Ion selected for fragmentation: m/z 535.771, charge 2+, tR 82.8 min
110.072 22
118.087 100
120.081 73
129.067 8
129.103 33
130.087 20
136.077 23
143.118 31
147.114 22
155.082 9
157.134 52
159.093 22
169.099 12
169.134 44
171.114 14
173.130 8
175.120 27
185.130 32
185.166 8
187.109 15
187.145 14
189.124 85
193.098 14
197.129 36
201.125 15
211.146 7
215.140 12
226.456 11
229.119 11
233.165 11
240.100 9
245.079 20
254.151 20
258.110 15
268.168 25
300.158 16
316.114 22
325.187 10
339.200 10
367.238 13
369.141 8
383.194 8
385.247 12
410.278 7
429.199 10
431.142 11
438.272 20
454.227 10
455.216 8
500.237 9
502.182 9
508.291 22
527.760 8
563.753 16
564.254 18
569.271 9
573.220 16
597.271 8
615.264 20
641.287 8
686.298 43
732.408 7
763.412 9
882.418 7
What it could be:
* ALDEADAPVAV (0.99)
Modifications: none
Theoretical neutral mass: 1069.5292 Da
Explained intensity: 39%
Cleavages seen: 8 of 10
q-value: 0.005
Measured neutral mass: 1069.527 Da
Peptide ends: one end was not made by the enzyme
Residues whose order the peaks leave open: A1-L2, P8-V9
Assignments: {"118.087": "y1", "157.134": "a2", "171.114": "y2-H2O", "185.130": "b2", "189.124": "y2", "258.110": "internal ADA", "268.168": "internal APV", "300.158": "b3", "316.114": "internal DEA", "367.238": "y4-H2O", "383.194": "internal DAPV", "385.247": "y4", "429.199": "b4", "431.142": "internal DEAD", "500.237": "b5", "615.264": "b6", "686.298": "b7", "882.418": "b9"}

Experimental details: The digest was prepared with trypsin. Fragmentation was carried out by HCD.